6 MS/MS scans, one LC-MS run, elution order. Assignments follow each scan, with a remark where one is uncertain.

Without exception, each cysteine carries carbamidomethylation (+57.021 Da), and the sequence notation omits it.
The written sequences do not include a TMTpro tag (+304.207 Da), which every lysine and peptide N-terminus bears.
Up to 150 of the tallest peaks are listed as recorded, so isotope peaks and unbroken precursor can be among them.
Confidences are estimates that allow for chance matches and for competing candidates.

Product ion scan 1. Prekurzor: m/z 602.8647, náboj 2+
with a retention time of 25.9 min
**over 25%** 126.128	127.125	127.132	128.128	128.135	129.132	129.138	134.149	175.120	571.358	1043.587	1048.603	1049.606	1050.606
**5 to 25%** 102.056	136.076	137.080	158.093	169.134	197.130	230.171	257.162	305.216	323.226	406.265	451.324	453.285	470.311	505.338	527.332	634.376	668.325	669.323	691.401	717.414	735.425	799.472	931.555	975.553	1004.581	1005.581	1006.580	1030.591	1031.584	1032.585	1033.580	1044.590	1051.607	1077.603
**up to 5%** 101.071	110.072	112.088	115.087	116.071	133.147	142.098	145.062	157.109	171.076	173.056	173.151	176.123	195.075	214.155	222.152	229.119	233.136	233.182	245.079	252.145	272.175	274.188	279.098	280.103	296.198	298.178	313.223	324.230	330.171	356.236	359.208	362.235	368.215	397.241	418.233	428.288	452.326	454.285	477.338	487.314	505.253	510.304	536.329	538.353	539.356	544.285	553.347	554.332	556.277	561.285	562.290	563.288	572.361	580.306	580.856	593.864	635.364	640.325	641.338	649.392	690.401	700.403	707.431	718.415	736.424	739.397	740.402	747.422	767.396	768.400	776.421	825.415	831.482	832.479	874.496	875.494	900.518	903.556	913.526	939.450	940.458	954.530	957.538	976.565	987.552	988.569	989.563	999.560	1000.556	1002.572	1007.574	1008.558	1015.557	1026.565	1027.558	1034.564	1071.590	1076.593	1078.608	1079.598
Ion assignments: y1 +R 175.120 | y2 +V 274.188 | y4 +PV 470.311 | y5 +T 571.358 | y6 +E 700.403 | y7 +V 799.472 | b1 +T 406.265 | b2 +V 505.338 | b3 +E 634.376 | b4 +T 735.425 | b5 +P 832.479 | b6 +V 931.555 | y1-H2O 157.109 | y1-NH3 158.093 | y2-NH3 257.162 | y4-NH3 453.285 | y5-H2O 553.347 | y5-NH3 554.332 | b4-H2O 717.414 | a2 477.338 | a4 707.431 | a6 903.556 | precursor-H2O^2 593.864 | int(PVV) 296.198 | int(TPV) 298.178 | immonium E 102.056 | immonium R-NH3 112.088 | intact tag 305.216 | tag reporter 126.128 | tag reporter 127.125 | tag reporter 127.132 | tag reporter 128.128 | tag reporter 128.135 | tag reporter 129.132 | tag reporter 129.138 | tag reporter 133.147 | tag reporter 134.149 | y1 iso1 176.123 | y4-NH3 iso1 454.285 | y5 iso1 572.361 | b4-H2O iso1 718.415 | b4 iso1 736.424
Best match: TVETPVVR (firm, 99%)
Observed mass: 1203.715 Da

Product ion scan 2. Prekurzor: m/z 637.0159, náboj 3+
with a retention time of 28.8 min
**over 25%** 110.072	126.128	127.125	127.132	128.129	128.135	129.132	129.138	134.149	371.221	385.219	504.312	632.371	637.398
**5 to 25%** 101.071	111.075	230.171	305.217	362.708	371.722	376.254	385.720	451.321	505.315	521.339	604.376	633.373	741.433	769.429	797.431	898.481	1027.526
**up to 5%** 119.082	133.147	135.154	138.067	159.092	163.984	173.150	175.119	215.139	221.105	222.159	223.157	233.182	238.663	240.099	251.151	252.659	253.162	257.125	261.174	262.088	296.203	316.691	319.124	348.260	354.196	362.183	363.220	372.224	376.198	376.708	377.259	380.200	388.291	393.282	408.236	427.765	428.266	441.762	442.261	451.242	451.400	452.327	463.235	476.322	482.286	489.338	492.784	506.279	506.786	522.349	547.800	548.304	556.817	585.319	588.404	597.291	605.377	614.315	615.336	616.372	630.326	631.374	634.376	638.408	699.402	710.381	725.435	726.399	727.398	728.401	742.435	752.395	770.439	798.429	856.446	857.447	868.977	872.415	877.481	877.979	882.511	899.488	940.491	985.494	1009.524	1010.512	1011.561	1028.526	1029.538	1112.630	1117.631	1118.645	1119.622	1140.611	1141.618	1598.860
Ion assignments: y1 +K 451.321 | y3 +CW 797.431 | y4 +T 898.481 | y5 +E 1027.526 | y6 +I 1140.611 | b1 +A 376.254 | b2 +Q 504.312 | b3 +Q 632.371 | b4 +H 769.429 | b4^2 385.219 | b5 +I 882.511 | b5^2 441.762 | b6 +E 1011.561 | b6^2 506.279 | y5-H2O 1009.524 | y7-H2O^2 630.326 | b4-NH3 752.395 | b4-NH3^2 376.708 | b7-H2O^2 547.800 | a1 348.260 | a2 476.322 | a3 604.376 | a4 741.433 | int(HI-CO) 223.157 | int(HI) 251.151 | int(QQ) 257.125 | int(TC) 262.088 | immonium Q 101.071 | immonium H 110.072 | immonium W 159.092 | intact tag 305.217 | tag reporter 126.128 | tag reporter 127.125 | tag reporter 127.132 | tag reporter 128.129 | tag reporter 128.135 | tag reporter 129.132 | tag reporter 129.138 | tag reporter 133.147 | tag reporter 134.149 | tag reporter 135.154 | immonium H iso1 111.075 | b1 iso1 377.259 | b4^2 iso1 385.720 | b5^2 iso1 442.261 | y1 iso1 452.327 | b2 iso1 505.315 | b7-H2O^2 iso1 548.304 | a3 iso1 605.377 | b3 iso1 633.373 | b3 iso2 634.376 | a4 iso1 742.435 | b4 iso1 770.439 | y3 iso1 798.429 | y4 iso1 899.488 | y5 iso1 1028.526 | y5 iso2 1029.538 | y6 iso1 1141.618
Best match: AQQHIETCWK (firm, 99%)
Observed mass: 1908.026 Da

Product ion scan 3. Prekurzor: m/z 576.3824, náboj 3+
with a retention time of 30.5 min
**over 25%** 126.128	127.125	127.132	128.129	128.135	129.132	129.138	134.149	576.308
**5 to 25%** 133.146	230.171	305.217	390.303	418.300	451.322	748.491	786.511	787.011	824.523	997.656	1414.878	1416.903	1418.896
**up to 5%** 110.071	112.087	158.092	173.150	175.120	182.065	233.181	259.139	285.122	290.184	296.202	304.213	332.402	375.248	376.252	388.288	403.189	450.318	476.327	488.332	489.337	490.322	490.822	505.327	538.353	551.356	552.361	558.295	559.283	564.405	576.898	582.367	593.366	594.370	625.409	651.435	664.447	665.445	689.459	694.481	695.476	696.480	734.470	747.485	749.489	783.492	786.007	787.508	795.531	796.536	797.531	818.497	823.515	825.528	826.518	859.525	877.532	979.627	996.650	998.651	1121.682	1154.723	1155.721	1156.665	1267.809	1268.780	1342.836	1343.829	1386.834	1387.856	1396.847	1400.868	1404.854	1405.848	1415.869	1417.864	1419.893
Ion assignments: y1 +K 451.322 | y2 +I 564.405 | y3 +S 651.435 | y4 +P 748.491 | y5 +E 877.532 | b1 +L 418.300 | b3^2 +KE 490.322 | b5^2 +PS 582.367 | y5-H2O 859.525 | a1 390.303 | intact tag 305.217 | tag reporter 126.128 | tag reporter 127.125 | tag reporter 127.132 | tag reporter 128.129 | tag reporter 128.135 | tag reporter 129.132 | tag reporter 129.138 | tag reporter 133.146 | tag reporter 134.149 | b3^2 iso1 490.822 | y4 iso1 749.489
Best match: LKEPSIK (tentative, 50%); alternatively LKEPSLK (tentative, 50%)
The sequence fits with Ile and with Leu.
Observed mass: 1726.125 Da

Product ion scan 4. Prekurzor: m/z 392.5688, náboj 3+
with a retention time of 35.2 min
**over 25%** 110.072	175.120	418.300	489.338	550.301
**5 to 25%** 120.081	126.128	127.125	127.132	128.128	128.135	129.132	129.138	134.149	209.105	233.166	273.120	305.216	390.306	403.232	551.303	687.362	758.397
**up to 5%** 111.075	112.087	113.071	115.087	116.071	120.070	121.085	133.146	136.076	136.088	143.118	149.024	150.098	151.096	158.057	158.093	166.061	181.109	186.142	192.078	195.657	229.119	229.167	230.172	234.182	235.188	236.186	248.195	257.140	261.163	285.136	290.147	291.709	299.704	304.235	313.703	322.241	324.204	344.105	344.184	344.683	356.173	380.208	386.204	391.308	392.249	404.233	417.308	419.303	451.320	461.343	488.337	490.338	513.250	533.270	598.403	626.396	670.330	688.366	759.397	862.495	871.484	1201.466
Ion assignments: y1 +R 175.120 | y2 +D 290.147 | y3 +L 403.232 | y4 +F 550.301 | y5 +H 687.362 | y5^2 344.184 | y6 +A 758.397 | b1 +I 418.300 | b2 +A 489.338 | b3 +H 626.396 | b3^2 313.703 | y1-NH3 158.093 | y2-NH3 273.120 | y3-NH3 386.204 | y4-NH3 533.270 | y5-NH3 670.330 | a1 390.306 | a2 461.343 | a3 598.403 | int(AH-CO) 181.109 | int(AH) 209.105 | int(LD) 229.119 | int(FL-CO) 233.166 | int(HF-CO) 257.140 | int(FL) 261.163 | int(HF) 285.136 | int(AHF) 356.173 | int(HFLD) 513.250 | immonium H 110.072 | immonium R-NH3 112.087 | immonium F 120.081 | intact tag 305.216 | tag reporter 126.128 | tag reporter 127.125 | tag reporter 127.132 | tag reporter 128.128 | tag reporter 128.135 | tag reporter 129.132 | tag reporter 129.138 | tag reporter 133.146 | tag reporter 134.149 | immonium H iso1 111.075 | immonium F iso1 121.085 | y5^2 iso1 344.683 | a1 iso1 391.308 | y3 iso1 404.233 | b1 iso1 419.303 | b2 iso1 490.338 | y4 iso1 551.303 | y5 iso1 688.366 | y6 iso1 759.397
Best match: IAHFLDR (firm, 99%)
Observed mass: 1174.685 Da

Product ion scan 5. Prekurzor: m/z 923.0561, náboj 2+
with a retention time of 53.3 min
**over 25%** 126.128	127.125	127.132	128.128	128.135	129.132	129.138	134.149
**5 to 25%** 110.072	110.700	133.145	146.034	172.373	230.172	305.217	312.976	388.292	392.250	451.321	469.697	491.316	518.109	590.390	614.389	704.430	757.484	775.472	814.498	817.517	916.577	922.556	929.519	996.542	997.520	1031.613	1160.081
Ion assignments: y1 +K 451.321 | y2 +Y 614.389 | y4 +SI 814.498 | y5 +D 929.519 | b1 +S 392.250 | b2 +V 491.316 | b3 +V 590.390 | b4 +N 704.430 | b5 +L 817.517 | b6 +V 916.577 | b7 +D 1031.613 | intact tag 305.217 | tag reporter 126.128 | tag reporter 127.125 | tag reporter 127.132 | tag reporter 128.128 | tag reporter 128.135 | tag reporter 129.132 | tag reporter 129.138 | tag reporter 133.145 | tag reporter 134.149
Best match: SVVNLVDSIYK (firm, 99%)
Observed mass: 1844.098 Da

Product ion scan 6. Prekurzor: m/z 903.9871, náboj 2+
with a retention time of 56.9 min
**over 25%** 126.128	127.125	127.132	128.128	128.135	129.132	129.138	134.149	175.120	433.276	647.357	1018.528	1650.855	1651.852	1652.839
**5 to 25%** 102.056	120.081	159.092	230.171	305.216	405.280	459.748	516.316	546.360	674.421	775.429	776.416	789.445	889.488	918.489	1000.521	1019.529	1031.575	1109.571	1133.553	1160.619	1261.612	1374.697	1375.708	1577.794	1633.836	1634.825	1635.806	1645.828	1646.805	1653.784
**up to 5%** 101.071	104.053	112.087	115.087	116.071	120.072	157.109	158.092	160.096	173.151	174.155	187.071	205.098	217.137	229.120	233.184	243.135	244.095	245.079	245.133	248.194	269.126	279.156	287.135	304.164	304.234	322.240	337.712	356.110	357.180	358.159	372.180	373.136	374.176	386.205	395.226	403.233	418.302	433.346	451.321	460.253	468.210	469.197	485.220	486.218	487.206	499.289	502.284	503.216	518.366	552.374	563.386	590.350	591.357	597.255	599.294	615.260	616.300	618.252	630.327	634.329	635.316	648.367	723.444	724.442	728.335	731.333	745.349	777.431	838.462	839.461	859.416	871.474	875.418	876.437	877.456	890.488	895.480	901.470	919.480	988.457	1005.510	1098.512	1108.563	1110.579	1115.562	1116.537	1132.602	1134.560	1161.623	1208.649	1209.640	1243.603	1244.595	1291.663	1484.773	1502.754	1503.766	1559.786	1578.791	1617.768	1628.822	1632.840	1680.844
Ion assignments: y1 +R 175.120 | y2 +E 304.164 | y3 +V 403.233 | y4 +L 516.316 | y5 +M 647.357 | y7 +LE 889.488 | y8 +E 1018.528 | y9 +D 1133.553 | y10 +Q 1261.612 | y11 +L 1374.697 | b1 +Q 433.276 | b2 +L 546.360 | b3 +Q 674.421 | b4 +D 789.445 | b5 +E 918.489 | b6 +L 1031.575 | b7 +E 1160.619 | b8 +M 1291.663 | b11 +LVE 1632.840 | y1-H2O 157.109 | y1-NH3 158.092 | y2-NH3 287.135 | y3-NH3 386.205 | y4-NH3 499.289 | y5-NH3 630.327 | y7-H2O 871.474 | y8-H2O 1000.521 | y9-NH3 1116.537 | y10-H2O 1243.603 | y10-NH3 1244.595 | b5-NH3 901.470 | a1 405.280 | a2 518.366 | a5 890.488 | precursor-NH3^2 895.480 | int(ML-CO) 217.137 | int(VE) 229.120 | int(EL) 243.135 | int(QD) 244.095 | int(DE) 245.079 | int(ML) 245.133 | int(LQD) 357.180 | int(ELE) 372.180 | int(QDE) 373.136 | int(LEM) 374.176 | int(LQDE) 486.218 | int(DELE) 487.206 | int(ELEM) 503.216 | immonium Q 101.071 | immonium E 102.056 | immonium M 104.053 | immonium R-NH3 112.087 | intact tag 305.216 | tag reporter 126.128 | tag reporter 127.125 | tag reporter 127.132 | tag reporter 128.128 | tag reporter 128.135 | tag reporter 129.132 | tag reporter 129.138 | tag reporter 134.149 | y8 iso1 1019.529 | y9 iso1 1134.560 | b7 iso1 1161.623 | y11 iso1 1375.708
Best match: QLQDELEMLVER (firm, 99%)
Observed mass: 1805.960 Da

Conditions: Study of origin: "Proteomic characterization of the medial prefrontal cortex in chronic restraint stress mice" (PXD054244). Species: Mus musculus. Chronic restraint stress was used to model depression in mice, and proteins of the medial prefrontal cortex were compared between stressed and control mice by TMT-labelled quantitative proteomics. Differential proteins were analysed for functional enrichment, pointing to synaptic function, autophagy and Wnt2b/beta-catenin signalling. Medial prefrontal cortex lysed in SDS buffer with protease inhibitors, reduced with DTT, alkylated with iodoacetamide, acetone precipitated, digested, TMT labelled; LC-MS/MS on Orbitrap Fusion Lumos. Sample conditions: material: medial prefrontal cortex. Enzyme: trypsin. Spectra from Orbitrap Fusion Lumos.